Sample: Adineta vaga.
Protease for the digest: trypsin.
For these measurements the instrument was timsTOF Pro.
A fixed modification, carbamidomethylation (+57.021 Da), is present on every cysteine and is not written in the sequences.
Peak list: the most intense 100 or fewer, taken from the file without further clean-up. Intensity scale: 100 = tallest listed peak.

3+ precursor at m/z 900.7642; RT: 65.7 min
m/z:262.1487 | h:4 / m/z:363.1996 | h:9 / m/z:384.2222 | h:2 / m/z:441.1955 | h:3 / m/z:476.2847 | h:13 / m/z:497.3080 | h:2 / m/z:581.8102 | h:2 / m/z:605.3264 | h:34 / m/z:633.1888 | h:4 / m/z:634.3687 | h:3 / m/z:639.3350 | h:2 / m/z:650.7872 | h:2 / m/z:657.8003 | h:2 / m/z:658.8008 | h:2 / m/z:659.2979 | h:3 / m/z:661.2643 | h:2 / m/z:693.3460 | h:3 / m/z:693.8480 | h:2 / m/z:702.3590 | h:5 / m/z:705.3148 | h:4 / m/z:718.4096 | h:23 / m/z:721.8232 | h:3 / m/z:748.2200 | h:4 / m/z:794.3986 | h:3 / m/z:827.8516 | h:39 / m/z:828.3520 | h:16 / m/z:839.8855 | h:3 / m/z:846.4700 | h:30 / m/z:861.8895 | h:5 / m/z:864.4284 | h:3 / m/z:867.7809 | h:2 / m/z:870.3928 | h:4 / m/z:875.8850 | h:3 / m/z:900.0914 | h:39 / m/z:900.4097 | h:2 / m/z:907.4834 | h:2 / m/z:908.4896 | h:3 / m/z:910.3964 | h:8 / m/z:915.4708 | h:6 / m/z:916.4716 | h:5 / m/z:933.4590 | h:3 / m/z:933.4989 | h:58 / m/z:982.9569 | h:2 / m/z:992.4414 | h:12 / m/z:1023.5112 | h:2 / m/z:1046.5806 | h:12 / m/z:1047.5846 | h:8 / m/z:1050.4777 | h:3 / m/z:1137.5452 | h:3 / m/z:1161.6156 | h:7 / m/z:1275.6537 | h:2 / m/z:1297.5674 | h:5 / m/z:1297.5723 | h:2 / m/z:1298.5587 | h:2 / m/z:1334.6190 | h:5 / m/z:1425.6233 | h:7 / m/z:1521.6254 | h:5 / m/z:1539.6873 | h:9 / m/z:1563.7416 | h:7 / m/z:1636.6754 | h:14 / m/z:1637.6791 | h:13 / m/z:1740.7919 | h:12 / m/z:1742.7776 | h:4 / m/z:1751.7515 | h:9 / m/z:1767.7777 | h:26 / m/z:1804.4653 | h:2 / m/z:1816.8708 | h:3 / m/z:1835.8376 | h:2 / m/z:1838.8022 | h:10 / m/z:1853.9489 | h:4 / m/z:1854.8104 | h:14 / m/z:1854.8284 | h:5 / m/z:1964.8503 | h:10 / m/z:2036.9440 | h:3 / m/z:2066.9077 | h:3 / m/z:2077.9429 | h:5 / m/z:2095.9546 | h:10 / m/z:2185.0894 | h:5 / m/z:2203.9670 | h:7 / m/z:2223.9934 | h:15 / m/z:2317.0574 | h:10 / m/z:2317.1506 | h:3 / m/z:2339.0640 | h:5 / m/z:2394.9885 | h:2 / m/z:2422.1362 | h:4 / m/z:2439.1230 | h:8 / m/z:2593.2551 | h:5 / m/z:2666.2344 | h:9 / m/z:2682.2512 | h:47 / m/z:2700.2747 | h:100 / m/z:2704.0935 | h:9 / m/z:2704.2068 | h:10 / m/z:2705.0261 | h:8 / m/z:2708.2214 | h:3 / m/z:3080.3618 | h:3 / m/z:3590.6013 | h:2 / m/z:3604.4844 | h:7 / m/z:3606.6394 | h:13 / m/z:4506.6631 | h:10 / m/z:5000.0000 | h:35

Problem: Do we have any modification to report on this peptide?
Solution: None to report.

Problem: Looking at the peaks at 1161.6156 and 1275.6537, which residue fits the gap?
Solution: gap=114.0381; residue=asparagine (N); residue mass=114.0429

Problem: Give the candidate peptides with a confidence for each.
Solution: {"LNGVIHCIDDCQNDLSQLELTSR": "confident"}

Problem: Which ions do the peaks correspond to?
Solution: y2 262.1487, y3 363.1996, b4 384.2222, y4 476.2847, b5 497.3080, y5 605.3264, b6 634.3687, y12++ 702.3590, y6 718.4096, b7 794.3986, b14++ 827.8516, b14++ isotope 828.3520, y14++ 839.8855, y7 846.4700, b15-NH3++ 875.8850, b8 907.4834, y8 933.4989, y9 1046.5806, y9 isotope 1047.5846, b10 1137.5452, y10 1161.6156, y11 1275.6537, b11 1297.5674, b12 1425.6233, y13 1563.7416, b14-H2O 1636.6754, b14-H2O isotope 1637.6791, b15 1767.7777, b16 1854.8104, b17-H2O 1964.8503, y17 2066.9077, b18-H2O 2077.9429, b18 2095.9546, y18 2203.9670, y19 2317.0574, b21 2439.1230, precursor 2700.2747

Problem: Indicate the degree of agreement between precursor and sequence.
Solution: Error +2.4 ppm vs. calculated m/z 900.7620.

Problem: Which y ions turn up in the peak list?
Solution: y2, y3, y4, y5, y6, y7, y8, y9, y10, y11, y12, y13, y14, y17, y18 and y19.

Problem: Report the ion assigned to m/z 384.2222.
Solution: The peak at m/z 384.2222 comes from b4, that is, the first 4 residues (LNGV), charge 1+.